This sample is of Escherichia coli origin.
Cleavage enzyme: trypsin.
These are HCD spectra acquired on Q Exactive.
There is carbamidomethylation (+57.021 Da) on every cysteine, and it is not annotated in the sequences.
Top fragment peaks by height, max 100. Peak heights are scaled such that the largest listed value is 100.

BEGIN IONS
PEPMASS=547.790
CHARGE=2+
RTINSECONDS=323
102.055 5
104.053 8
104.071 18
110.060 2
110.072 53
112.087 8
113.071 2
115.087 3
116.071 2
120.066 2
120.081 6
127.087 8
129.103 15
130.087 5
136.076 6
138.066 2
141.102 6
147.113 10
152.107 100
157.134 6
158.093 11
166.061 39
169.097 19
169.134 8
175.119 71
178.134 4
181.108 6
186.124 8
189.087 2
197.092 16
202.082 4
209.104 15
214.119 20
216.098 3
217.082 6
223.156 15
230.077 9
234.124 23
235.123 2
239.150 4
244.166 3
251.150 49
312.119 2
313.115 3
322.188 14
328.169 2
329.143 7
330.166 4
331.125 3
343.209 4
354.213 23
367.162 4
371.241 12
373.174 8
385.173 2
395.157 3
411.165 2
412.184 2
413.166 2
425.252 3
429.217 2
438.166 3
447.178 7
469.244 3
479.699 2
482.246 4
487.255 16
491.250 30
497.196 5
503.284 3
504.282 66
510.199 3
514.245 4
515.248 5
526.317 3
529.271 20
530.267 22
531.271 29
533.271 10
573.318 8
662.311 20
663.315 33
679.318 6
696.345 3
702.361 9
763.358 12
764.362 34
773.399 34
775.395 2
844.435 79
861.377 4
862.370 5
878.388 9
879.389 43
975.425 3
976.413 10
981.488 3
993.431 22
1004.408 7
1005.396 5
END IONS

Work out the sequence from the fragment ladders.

Given a precursor m/z of 547.790 and a charge of 2+, the neutral mass equals 1093.565 Da.

In the y series, reading runs from the C-terminus and begins at water plus a proton (19.018):
y1 175.119: +156.101 = R
y? 371.241: +196.122 = maybe P + V; order not shown
y? 573.318: +202.077 = maybe A + M, or D + S, or T + T; order not shown
y? 702.361: +129.043 = E
y? 773.399: +71.038 = A
y? 844.435: +71.036 = A
y? 981.488: +137.053 = H
From the final y ion to the full peptide (MH+): 113.08 = L/I

b-ion ladder, read starting at the N-terminus, from a single proton (1.007):
b2 251.150: +250.143 = maybe H + L/I; order not shown
b3 322.188: +71.038 = A

Partial sequence: LHAAE[gap 202.077][gap 196.122]R. Any L could be I.

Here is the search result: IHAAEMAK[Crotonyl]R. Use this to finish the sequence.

MA accounts for the 202.077 gap (calc. 202.078).
K[Crotonyl] accounts for the 196.122 gap (calc. 196.121).
Whole peptide: calculated 1093.570 Da, measured 1093.565.

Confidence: 99%
Peaks accounted for: [(844.435, "y7"), (175.119, "y1"), (110.072, "imm H"), (251.150, "b2"), (773.399, "y6"), (491.250, "y8++"), (354.213, "y2-NH3"), (223.156, "a2"), (322.188, "b3"), (371.241, "y2"), (158.093, "y1-NH3"), (702.361, "y5"), (104.053, "imm M"), (112.087, "imm R-NH3"), (573.318, "y4"), (102.055, "imm E"), (482.246, "y8-H2O++"), (981.488, "y8"), (425.252, "y3-NH3")]